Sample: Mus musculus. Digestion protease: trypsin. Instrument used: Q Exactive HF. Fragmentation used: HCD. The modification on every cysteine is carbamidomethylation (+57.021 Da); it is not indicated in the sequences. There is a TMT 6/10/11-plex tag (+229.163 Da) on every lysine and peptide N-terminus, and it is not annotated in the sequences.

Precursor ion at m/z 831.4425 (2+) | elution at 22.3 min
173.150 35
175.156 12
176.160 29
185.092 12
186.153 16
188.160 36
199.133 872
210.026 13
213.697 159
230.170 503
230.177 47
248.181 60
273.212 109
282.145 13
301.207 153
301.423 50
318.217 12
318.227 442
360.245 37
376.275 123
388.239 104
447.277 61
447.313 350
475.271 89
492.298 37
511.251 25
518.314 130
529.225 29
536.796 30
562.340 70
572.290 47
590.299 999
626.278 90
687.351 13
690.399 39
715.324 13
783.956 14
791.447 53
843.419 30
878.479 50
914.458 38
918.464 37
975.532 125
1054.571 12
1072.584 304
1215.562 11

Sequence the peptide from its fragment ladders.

Neutral mass 1660.870 Da (precursor m/z 831.4425, 2+).

Here is the y series, read from the C-terminus and starting from water plus a proton (19.018):
y1 376.275: +357.257 = K(+229.16)
y2 447.313: +71.038 = A
y3 562.340: +115.027 = D
y4 690.399: +128.059 = Q
y5 791.447: +101.048 = T
y6 878.479: +87.032 = S
y7 975.532: +97.053 = P
y8 1072.584: +97.052 = P
MH+ exceeds the last y ion by 589.29, corresponding to residues left unassigned

b ions, from the N-terminus, starting at a proton (1.007):
b1 301.207: +300.200 = A with the terminal +229.16
b2 388.239: +87.032 = S
b3 475.271: +87.032 = S
b4 590.299: +115.028 = D
b5 687.351: +97.052 = P
b(n) 1215.562: +528.211 = residues left unassigned
Delta mass, final b ion to full peptide (MH+ minus water): 428.31 = a gap that may be A + K(+229.16) (this step gives no order)

The peptide comes out as ASSDPPSTQDAK, calculated mass 1660.867 Da.

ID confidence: 0.99
Peak annotations: 590.299 -> b4, 230.170 -> tag ion, 447.313 -> y2, 1072.584 -> y8, 301.207 -> b1, 975.532 -> y7, 376.275 -> y1, 273.212 -> a1, 388.239 -> b2, 626.278 -> int PPSTQD, 475.271 -> b3, 562.340 -> y3, 447.277 -> a3, 791.447 -> y5, 878.479 -> y6, 572.290 -> b4-18, 690.399 -> y4, 360.245 -> a2, 536.796 -> y8^2, 529.225 -> int PSTQD, 511.251 -> int PPSTQ, 282.145 -> int PPS, 687.351 -> b5, 185.092 -> int PS, 1054.571 -> y8-18, 1215.562 -> b10